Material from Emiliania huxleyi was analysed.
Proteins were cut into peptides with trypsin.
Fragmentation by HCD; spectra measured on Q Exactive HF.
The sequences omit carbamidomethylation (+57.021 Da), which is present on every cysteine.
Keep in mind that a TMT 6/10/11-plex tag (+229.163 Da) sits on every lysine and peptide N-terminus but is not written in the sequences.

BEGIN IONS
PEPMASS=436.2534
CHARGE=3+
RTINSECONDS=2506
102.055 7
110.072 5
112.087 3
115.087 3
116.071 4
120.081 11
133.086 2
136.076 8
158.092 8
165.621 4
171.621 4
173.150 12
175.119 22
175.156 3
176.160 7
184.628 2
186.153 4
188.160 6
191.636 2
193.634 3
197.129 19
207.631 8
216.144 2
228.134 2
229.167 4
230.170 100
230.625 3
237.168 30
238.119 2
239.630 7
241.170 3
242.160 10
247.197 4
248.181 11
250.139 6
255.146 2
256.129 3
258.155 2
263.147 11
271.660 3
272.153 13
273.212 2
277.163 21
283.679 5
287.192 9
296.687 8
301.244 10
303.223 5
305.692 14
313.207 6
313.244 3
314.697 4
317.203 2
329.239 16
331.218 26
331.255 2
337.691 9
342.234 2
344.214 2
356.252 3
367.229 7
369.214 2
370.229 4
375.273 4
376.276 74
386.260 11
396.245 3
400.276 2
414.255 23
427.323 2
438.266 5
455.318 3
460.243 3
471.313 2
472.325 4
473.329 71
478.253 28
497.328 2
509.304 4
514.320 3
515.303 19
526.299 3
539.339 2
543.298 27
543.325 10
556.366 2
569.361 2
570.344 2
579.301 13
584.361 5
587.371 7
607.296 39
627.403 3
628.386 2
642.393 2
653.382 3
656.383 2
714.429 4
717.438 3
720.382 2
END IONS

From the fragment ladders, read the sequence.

For precursor m/z 436.2534 and charge 3+: neutral mass 1305.738 Da.

y ladder (C-terminus first), start = water + proton (19.018):
y1 376.276: +357.258 = K(+229.16)
y2 473.329: +97.053 = P
y3 587.371: +114.042 = N
MH+ minus the last y ion: 719.37 = a gap that this step does not resolve

b series, read from the N-terminus, starting from a proton (1.007):
b1 331.218: +330.211 = T with the terminal +229.16
b2 478.253: +147.035 = M(+15.99)
b3 607.296: +129.043 = E
b4 720.382: +113.086 = L/I
Subtracting water and the last b ion from MH+: 568.35 = a gap that this step does not resolve

TM[Oxidation]EINPK matches; calculated mass 1305.737 Da. The steps do not tell L from I, so the letters chosen there are not shown by the ladders.

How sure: secure
Ions assigned:
102.055  imm E
230.170  cleaved tag
237.168  y2 2+
303.223  a1
331.218  b1
376.276  y1
414.255  b2-CH4SO
455.318  y2-H2O
460.243  b2-H2O
473.329  y2
478.253  b2
543.298  b3-CH4SO
569.361  y3-H2O
570.344  y3-NH3
579.301  a3
587.371  y3
607.296  b3
656.383  b4-CH4SO
720.382  b4